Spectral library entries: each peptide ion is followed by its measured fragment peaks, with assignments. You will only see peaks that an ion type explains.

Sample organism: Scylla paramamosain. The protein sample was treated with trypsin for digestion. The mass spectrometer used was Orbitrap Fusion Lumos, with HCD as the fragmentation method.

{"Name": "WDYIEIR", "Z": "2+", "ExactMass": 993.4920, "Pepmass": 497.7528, "ions": [[136.076, 10, "imm. Y"], [158.092, 4, "y(1)-NH3"], [159.092, 100, "imm. W"], [175.119, 14, "y(1)"], [271.176, 4, "y(2)-NH3"], [288.203, 22, "y(2)"], [302.114, 3, "b(2)"], [417.245, 8, "y(3)"], [530.329, 11, "y(4)"], [693.392, 22, "y(5)"], [808.419, 22, "y(6)"]]}
Certainty: very strong, 99%

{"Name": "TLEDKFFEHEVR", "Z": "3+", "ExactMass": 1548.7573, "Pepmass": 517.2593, "ions": [[102.055, 8, "imm. E"], [110.071, 37, "imm. H"], [120.081, 32, "imm. F"], [158.092, 9, "y(1)-NH3"], [175.119, 53, "y(1)"], [187.144, 100, "a(2)"], [197.128, 9, "b(2)-H2O"], [215.139, 20, "b(2)"], [244.129, 11, "int. DK"], [267.109, 7, "int. EH"], [270.648, 7, "y(4)²⁺"], [274.188, 27, "y(2)"], [403.230, 13, "y(3)"], [520.239, 7, "int. EDKF"], [540.289, 35, "y(4)"], [546.285, 9, "y(8)²⁺"], [659.314, 6, "y(10)-H2O²⁺"], [669.331, 27, "y(5)"], [816.399, 61, "y(6)"], [963.468, 52, "y(7)"]]}
Certainty: very strong, 99%

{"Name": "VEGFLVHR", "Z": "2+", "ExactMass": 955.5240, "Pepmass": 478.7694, "ions": [[102.055, 10, "imm. E"], [110.071, 25, "imm. H"], [112.087, 2, "imm. R-NH3"], [120.081, 20, "imm. F"], [157.108, 2, "y(1)-H2O"], [158.093, 6, "y(1)-NH3"], [169.061, 3, "int. EG-H2O"], [175.119, 49, "y(1)"], [177.102, 8, "int. GF-CO"], [187.071, 4, "int. EG"], [201.123, 51, "a(2)"], [205.097, 5, "int. GF"], [229.118, 21, "b(2)"], [237.135, 6, "int. VH"], [262.669, 2, "y(4)²⁺"], [286.140, 11, "b(3)"], [294.168, 3, "y(2)-H2O"], [295.152, 21, "y(2)-NH3"], [312.178, 22, "y(2)"], [318.181, 10, "int. GFL"], [334.140, 6, "int. EGF"], [350.219, 2, "int. LVH"], [394.220, 7, "y(3)-NH3"], [411.246, 30, "y(3)"], [420.230, 3, "y(7)-H2O²⁺"], [507.304, 4, "y(4)-NH3"], [524.330, 33, "y(4)"], [671.399, 12, "y(5)"], [711.392, 9, "y(6)-NH3"], [728.420, 100, "y(6)"], [839.452, 8, "y(7)-H2O"], [840.436, 3, "y(7)-NH3"], [857.462, 47, "y(7)"]]}
Certainty: very strong, 99%

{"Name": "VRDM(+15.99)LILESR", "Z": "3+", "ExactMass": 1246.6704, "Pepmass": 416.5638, "ions": [[120.081, 31, "b(2)-NH3²⁺"], [158.092, 30, "y(1)-NH3"], [175.119, 69, "y(1)"], [215.139, 14, "int. LE-CO"], [239.150, 12, "b(2)-NH3"], [243.134, 11, "int. LE"], [245.124, 23, "y(2)-NH3"], [259.623, 10, "b(4)²⁺"], [262.151, 69, "y(2)"], [371.203, 55, "b(3)"], [373.183, 9, "y(3)-H2O"], [391.193, 34, "y(3)"], [454.240, 16, "b(4)-CH4SO"], [504.277, 100, "y(4)"], [518.238, 91, "b(4)"], [567.325, 16, "b(5)-CH4SO"], [603.328, 81, "a(5)"], [617.361, 18, "y(5)"], [631.322, 43, "b(5)"]]}
Certainty: very strong, 99%

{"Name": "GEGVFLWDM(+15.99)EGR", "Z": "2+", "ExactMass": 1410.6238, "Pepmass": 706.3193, "ions": [[102.055, 16, "imm. E"], [120.081, 100, "imm. F"], [158.092, 24, "y(1)-NH3"], [159.076, 29, "a(2)"], [159.092, 40, "imm. W"], [175.119, 81, "y(1)"], [187.071, 59, "b(2)"], [232.140, 29, "y(2)"], [244.093, 63, "b(3)"], [444.220, 46, "y(4)-CH4SO"], [559.247, 25, "y(5)-CH4SO"], [623.245, 11, "y(5)"], [745.325, 49, "y(6)-CH4SO"], [809.323, 15, "y(6)"], [858.410, 32, "y(7)-CH4SO"], [1005.478, 38, "y(8)-CH4SO"]]}
Certainty: very strong, 99%